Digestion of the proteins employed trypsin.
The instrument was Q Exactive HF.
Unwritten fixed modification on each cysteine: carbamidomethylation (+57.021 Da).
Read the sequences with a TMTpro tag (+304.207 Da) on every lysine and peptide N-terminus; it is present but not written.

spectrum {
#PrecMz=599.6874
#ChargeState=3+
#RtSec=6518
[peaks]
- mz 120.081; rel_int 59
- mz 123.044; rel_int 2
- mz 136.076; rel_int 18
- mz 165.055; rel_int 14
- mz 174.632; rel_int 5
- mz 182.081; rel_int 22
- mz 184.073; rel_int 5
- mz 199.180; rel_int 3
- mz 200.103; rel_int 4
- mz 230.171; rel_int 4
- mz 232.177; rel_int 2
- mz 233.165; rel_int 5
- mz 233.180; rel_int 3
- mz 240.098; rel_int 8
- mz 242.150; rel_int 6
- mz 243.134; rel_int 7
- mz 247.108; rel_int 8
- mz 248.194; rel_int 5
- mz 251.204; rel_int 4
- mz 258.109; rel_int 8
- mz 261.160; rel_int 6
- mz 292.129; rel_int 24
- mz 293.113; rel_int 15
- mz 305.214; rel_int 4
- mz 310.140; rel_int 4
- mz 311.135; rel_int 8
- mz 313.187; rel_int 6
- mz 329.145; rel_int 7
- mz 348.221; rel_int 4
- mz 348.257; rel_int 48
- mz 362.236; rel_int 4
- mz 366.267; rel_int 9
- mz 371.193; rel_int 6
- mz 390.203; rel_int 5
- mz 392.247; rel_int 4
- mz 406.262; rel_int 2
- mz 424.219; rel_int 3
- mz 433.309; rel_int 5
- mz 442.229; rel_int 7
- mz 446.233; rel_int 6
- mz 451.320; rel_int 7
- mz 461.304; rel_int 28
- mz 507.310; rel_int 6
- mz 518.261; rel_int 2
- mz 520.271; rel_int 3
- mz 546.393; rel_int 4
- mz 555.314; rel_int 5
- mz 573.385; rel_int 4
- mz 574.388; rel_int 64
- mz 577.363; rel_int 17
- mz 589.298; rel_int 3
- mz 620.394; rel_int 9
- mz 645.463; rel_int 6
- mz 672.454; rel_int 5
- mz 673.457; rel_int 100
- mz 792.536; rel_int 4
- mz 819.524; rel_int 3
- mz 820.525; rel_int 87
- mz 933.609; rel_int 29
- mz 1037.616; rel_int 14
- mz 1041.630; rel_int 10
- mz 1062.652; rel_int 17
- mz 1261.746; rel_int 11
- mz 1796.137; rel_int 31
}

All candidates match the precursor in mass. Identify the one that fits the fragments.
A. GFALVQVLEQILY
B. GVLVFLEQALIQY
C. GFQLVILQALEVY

Option B: GVLVFLEQALIQY. Number of matched b and y ions: 3 for A, 10 for B and 2 for C.

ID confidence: 0.99
Ions assigned: 673.46 -> b4, 820.53 -> b5, 574.39 -> b3, 120.08 -> imm. F, 933.61 -> b6, 461.30 -> b2, 292.13 -> y2-H2O, 182.08 -> y1, 136.08 -> imm. Y, 1062.65 -> b7, 293.11 -> y2-NH3, 1261.75 -> b9, 258.11 -> internal EQ, 311.14 -> internal EQA-H2O, 240.10 -> internal EQ-H2O, 243.13 -> internal LE, 329.15 -> internal EQA, 442.23 -> internal LEQA, 261.16 -> internal FL, 242.15 -> internal IQ, 313.19 -> internal QAL, 645.46 -> a4, 371.19 -> internal LEQ, 390.20 -> internal FLE, 233.17 -> internal FL-CO, 433.31 -> a2, 305.21 -> whole tag, 362.24 -> b1, 200.10 -> internal QA, 546.39 -> a3, 310.14 -> y2, 518.26 -> internal FLEQ